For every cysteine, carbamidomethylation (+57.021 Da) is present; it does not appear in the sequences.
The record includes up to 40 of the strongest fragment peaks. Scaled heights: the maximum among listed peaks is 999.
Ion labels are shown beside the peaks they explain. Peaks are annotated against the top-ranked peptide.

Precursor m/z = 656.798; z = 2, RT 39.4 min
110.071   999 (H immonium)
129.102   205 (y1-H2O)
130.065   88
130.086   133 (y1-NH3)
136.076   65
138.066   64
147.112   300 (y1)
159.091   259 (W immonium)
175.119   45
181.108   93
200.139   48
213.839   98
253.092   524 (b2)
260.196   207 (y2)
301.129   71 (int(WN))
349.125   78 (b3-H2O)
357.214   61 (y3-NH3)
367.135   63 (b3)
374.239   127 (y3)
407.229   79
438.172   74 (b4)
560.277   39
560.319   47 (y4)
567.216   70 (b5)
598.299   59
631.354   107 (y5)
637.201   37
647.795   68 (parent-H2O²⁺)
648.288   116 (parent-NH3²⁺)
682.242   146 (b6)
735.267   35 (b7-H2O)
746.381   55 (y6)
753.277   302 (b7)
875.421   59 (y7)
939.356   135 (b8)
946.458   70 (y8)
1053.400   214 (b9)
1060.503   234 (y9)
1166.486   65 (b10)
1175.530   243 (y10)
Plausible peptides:
* HDNAEDAWNLK (prob. 99%)
PTMs: none
Share of listed intensity explained: 88%
Backbone bonds with an ion: 10 of 10
Protein: Leucine-rich PPR motif-containing protein, mitochondrial (Lrpprc, Q6PB66)
Residues: 723-733
Species: Mus musculus
Observed mass: 1311.581 Da
Residues whose order the peaks leave open: none

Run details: The sample was prepared from Mus musculus. The sample: material: brain lysate; extract: RNA pulldown eluate (biotin elution). Protease used: trypsin. Instrument used: Q Exactive HF.